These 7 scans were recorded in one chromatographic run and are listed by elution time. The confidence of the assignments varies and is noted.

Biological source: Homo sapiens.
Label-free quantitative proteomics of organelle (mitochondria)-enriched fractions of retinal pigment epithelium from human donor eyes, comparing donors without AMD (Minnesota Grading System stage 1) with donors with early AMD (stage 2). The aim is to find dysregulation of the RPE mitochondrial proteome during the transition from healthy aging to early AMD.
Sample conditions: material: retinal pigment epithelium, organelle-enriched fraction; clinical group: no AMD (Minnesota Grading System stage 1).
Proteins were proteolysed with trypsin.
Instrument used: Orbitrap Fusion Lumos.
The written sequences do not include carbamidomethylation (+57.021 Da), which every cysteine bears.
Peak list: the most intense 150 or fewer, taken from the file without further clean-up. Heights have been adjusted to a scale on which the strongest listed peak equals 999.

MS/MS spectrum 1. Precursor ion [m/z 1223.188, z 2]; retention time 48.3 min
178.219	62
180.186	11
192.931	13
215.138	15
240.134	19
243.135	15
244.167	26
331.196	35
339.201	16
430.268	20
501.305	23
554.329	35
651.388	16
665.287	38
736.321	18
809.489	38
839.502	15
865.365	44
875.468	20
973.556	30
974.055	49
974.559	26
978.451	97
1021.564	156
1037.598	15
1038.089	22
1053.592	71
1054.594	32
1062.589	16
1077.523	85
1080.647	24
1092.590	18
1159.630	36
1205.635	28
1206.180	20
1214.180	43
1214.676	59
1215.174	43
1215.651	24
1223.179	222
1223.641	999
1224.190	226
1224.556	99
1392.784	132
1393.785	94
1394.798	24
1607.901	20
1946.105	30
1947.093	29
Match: ELEKPIQSKPQSPVIQAAAVSPK
Conf.: 0.90
PTMs: none
Chemical formula: C109H185N29O34
Cleavages seen: 10 of 22
Annotation:
215.138,a2
243.135,b2
244.167,y2
331.196,y3
339.201,int PIQ
430.268,y4
501.305,y5
554.329,y6-H2O
973.556,y19^2
974.055,y19^2 isotope
974.559,y19^2 2nd isotope
1037.598,y20^2
1053.592,b9
1054.594,b9 isotope
1080.647,y11
1092.590,b21-H2O^2
1214.180,prec-H2O^2
1214.676,prec-H2O^2 isotope
1215.174,prec-H2O^2 2nd isotope
1392.784,y14
1393.785,y14 isotope
1394.798,y14 2nd isotope
1607.901,y16
1946.105,y19
1947.093,y19 isotope

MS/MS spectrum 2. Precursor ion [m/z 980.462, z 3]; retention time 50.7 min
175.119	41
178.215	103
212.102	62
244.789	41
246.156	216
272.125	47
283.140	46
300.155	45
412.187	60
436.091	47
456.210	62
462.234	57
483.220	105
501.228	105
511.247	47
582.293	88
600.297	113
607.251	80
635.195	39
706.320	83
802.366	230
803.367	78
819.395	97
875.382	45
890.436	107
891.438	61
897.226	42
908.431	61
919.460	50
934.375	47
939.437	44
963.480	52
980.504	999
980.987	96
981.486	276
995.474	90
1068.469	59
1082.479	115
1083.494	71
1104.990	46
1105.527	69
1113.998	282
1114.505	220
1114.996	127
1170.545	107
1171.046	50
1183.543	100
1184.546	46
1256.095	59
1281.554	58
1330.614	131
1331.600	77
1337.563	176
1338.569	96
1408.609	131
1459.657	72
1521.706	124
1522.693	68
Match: AGTAEAVIPENHEVLAGPDEHPQDTDAR
Conf.: 0.90
PTMs: none
Chemical formula: C123H191N37O47
Cleavages seen: 12 of 27
Annotation:
175.119,y1
212.102,b3-H2O
246.156,y2
272.125,int AEA
283.140,b4-H2O
300.155,int EAV
412.187,b5-H2O
462.234,y4
483.220,b6-H2O
501.228,b6
582.293,b7-H2O
600.297,b7
706.320,int PENHEV
802.366,y7
803.367,y7 isotope
939.437,y8
1068.469,y9
1104.990,y20-H2O^2
1113.998,y20^2
1114.505,y20^2 isotope
1170.545,y21^2
1171.046,y21^2 isotope
1337.563,y12
1338.569,y12 isotope
1408.609,y13
1521.706,y14

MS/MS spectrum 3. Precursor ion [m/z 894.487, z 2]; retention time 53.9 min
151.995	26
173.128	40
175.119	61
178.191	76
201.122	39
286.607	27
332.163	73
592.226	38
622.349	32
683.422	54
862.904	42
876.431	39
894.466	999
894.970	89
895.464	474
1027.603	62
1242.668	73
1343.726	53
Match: SIMLTSQDKTPAVIQR
Conf.: 0.90
PTMs: none
Chemical formula: C76H134N22O25S
Cleavages seen: 7 of 15
Annotation:
173.128,a2
175.119,y1
201.122,b2
332.163,b3
683.422,y6
1027.603,y9
1242.668,y11
1343.726,y12

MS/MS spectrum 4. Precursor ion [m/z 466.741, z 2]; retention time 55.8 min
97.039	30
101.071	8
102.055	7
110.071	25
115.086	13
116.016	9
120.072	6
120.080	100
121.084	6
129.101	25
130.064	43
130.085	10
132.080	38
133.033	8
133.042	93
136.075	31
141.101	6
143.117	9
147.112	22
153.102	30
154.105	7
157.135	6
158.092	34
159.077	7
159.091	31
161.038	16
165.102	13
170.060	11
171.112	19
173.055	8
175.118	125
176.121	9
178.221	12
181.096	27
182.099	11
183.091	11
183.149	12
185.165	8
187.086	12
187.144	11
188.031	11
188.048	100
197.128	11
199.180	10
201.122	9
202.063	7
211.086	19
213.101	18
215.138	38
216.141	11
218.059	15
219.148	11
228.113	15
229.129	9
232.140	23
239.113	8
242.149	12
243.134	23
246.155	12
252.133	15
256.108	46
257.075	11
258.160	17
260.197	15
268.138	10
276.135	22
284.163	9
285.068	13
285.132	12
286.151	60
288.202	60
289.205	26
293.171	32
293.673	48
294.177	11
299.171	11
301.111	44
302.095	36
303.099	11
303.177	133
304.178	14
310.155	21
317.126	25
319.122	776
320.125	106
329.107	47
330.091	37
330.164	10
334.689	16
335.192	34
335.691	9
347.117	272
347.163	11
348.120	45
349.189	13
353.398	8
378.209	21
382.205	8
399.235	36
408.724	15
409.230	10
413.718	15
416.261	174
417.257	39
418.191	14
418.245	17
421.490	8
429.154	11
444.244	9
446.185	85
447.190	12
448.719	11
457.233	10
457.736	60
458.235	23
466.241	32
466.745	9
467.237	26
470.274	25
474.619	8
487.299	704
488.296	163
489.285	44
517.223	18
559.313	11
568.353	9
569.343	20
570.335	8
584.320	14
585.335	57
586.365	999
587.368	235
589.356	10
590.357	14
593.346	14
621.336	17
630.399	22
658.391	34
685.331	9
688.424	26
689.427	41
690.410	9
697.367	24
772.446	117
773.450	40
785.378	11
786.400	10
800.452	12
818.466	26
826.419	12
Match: CWVALGAR
Conf.: 0.99
PTMs: only the fixed ones
Chemical formula: C41H65N13O10S
Cleavages seen: 7 of 7
Annotation:
133.042,a1
143.117,int VA-CO
158.092,y1-NH3
159.091,imm(W)
171.112,int VA
175.118,y1
176.121,y1 isotope
229.129,y2-NH3
242.149,int ALG
246.155,y2
286.151,y3-NH3
303.177,y3
304.178,y3 isotope
319.122,a2
320.125,a2 isotope
329.107,b2-H2O
347.117,b2
348.120,b2 isotope
378.209,y7-NH3^2
399.235,y4-NH3
416.261,y4
418.191,a3
446.185,b3
447.190,b3 isotope
457.736,prec-H2O^2
458.235,prec-H2O^2 isotope
466.745,prec^2
470.274,y5-NH3
487.299,y5
517.223,b4
569.343,y6-NH3
586.365,y6
587.368,y6 isotope
772.446,y7
773.450,y7 isotope

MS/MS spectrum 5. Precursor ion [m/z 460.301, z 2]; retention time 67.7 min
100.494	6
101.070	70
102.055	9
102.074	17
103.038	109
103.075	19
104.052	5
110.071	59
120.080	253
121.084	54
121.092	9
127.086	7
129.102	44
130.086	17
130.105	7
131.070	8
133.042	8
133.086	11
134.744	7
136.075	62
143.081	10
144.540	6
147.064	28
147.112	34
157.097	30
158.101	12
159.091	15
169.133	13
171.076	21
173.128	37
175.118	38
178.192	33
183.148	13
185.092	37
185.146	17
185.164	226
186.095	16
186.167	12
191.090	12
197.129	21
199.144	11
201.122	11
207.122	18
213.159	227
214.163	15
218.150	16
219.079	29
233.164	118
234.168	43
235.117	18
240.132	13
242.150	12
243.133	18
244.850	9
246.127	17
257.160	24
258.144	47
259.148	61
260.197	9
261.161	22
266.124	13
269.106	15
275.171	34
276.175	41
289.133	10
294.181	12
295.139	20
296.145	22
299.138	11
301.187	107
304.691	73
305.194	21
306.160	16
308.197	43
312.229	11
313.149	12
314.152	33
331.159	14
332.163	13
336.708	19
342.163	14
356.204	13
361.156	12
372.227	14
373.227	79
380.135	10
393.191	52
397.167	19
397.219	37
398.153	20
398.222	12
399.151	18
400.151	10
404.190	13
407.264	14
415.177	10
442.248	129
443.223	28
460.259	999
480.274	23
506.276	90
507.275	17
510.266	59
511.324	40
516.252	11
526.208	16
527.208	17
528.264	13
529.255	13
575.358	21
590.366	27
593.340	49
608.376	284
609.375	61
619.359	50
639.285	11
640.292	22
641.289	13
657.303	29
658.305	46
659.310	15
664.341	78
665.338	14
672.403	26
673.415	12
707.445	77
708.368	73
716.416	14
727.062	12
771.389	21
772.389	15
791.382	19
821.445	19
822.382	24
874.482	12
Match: IVVPPLPGK
Conf.: 0.98
PTMs: none
Chemical formula: C45H78N10O10
Cleavages seen: 5 of 8
Annotation:
129.102,y1-H2O
130.086,y1-NH3
130.105,y1-H2O isotope
147.112,y1
185.164,a2
186.167,a2 isotope
213.159,b2
214.163,b2 isotope
294.181,int VPP
301.187,y3
304.691,y6^2
305.194,y6^2 isotope
308.197,int PPL
312.229,b3
407.264,int VPPL
511.324,y5
608.376,y6
609.375,y6 isotope
707.445,y7

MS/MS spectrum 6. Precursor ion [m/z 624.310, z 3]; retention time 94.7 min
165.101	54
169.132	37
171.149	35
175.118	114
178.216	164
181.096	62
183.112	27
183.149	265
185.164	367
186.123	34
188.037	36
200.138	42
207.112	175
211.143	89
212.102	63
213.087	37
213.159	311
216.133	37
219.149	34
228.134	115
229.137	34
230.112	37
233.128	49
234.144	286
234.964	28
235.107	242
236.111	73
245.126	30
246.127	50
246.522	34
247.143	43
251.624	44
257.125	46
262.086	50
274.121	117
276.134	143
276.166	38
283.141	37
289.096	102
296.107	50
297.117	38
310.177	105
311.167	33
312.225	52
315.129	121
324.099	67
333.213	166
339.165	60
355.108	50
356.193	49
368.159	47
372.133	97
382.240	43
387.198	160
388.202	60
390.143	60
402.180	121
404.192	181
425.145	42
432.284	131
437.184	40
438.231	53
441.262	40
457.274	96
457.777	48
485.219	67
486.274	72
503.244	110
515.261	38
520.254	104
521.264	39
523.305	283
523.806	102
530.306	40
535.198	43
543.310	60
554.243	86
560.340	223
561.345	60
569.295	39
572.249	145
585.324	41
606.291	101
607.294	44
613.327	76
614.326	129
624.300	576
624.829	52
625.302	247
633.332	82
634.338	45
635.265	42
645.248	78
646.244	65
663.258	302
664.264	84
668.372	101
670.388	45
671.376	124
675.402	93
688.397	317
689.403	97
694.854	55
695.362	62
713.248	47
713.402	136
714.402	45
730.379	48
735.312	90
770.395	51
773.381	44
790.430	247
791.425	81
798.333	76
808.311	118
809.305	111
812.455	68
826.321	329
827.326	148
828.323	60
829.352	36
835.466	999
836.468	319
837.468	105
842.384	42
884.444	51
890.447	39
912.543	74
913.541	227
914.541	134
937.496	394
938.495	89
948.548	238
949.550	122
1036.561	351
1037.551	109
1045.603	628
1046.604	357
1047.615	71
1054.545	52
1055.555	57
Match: LCQTCYPLFQQVVSK
Conf.: 0.99
PTMs: only the fixed ones
Chemical formula: C83H131N21O24S2
Cleavages seen: 11 of 14
Annotation:
216.133,y2-H2O
234.144,y2
246.127,a2
274.121,b2
333.213,y3
356.193,int QQV
372.133,int CQT-H2O
390.143,int CQT
402.180,b3
404.192,int FQQ
425.145,int TCY
432.284,y4
485.219,b4-H2O
486.274,int PLFQ
523.305,y9^2
523.806,y9^2 isotope
543.310,y5-NH3
560.340,y5
561.345,y5 isotope
614.326,int PLFQQ
635.265,a5
645.248,b5-H2O
663.258,b5
664.264,b5 isotope
670.388,y6-H2O
671.376,y6-NH3
688.397,y6
689.403,y6 isotope
713.402,int PLFQQV
714.402,int PLFQQV isotope
808.311,b6-H2O
826.321,b6
827.326,b6 isotope
828.323,b6 2nd isotope
835.466,y7
836.468,y7 isotope
837.468,y7 2nd isotope
948.548,y8
949.550,y8 isotope
1045.603,y9
1046.604,y9 isotope
1047.615,y9 2nd isotope

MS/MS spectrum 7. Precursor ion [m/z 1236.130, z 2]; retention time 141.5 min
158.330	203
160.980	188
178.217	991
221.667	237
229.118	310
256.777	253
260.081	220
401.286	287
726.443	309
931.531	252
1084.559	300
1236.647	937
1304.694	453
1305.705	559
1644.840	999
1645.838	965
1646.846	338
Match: DLVAQTAQPDQPNYGFPLDLLR
Conf.: 0.60
Lower-ranked matches: none of these (confidence 0.40)
Annotation:
229.118,b2
401.286,y3
726.443,y6
1304.694,y11
1305.705,y11 isotope
1644.840,y14
1645.838,y14 isotope
1646.846,y14 2nd isotope